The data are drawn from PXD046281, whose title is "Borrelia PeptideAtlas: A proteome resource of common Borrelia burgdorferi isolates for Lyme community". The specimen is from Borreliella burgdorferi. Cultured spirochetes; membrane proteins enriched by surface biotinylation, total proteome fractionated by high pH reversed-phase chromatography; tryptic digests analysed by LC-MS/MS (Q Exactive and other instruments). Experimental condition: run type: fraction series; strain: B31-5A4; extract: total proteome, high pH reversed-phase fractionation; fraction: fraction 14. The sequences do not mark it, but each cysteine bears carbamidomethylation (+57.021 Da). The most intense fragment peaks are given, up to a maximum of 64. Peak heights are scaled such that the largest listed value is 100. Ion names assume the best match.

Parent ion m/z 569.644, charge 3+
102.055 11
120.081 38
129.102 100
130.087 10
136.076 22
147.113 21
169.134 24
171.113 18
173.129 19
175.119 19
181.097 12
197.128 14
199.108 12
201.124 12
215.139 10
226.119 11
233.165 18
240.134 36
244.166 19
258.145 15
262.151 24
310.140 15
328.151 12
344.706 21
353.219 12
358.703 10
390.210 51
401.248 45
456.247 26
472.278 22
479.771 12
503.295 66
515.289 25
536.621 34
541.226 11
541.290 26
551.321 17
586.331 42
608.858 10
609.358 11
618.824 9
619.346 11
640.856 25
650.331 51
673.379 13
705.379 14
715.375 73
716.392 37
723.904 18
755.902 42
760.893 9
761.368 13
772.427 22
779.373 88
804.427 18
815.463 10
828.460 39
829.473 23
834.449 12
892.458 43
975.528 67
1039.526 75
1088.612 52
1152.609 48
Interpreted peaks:
| m/z | ion |
|---|---|
| 175.119 | y1 +R |
| 262.151 | y2 +S |
| 390.210 | y3 +Q |
| 503.295 | y4 +I |
| 650.331 | y5 +M[Oxidation] |
| 779.373 | y6 +E |
| 892.458 | y7 +I |
| 1039.526 | y8 +F |
| 1152.609 | y9 +L |
| 640.856 | y10++ +K |
| 705.379 | y11++ +E |
| 755.902 | y12++ +T |
| 804.427 | y13++ +P |
| 536.621 | y13+++ |
| 197.128 | b2 +VP |
| 815.463 | b7 |
| 586.331 | y5-CH4SO |
| 715.375 | y6-CH4SO |
| 761.368 | y6-H2O |
| 828.460 | y7-CH4SO |
| 975.528 | y8-CH4SO |
| 1088.612 | y9-CH4SO |
| 608.858 | y10-CH4SO++ |
| 673.379 | y11-CH4SO++ |
| 723.904 | y12-CH4SO++ |
| 772.427 | y13-CH4SO++ |
| 169.134 | a2 |
| 310.140 | PTE-H2O internal |
| 328.151 | PTE internal |
| 456.247 | PTEK internal |
| 472.278 | TEKL internal |
| 716.392 | PTEKLF internal |
| 102.055 | imm. E |
| 120.081 | imm. F |
| 609.358 | y10-CH4SO++ M+1 |
| 829.473 | y7-CH4SO M+1 |
ID: VPTEKLFIEM[Oxidation]IQSR (confidence 99%)
Modified residues: oxidation on M10
Formula: C76H127N19O23S
Bonds covered: 13 of 13
Neutral mass: 1705.910 Da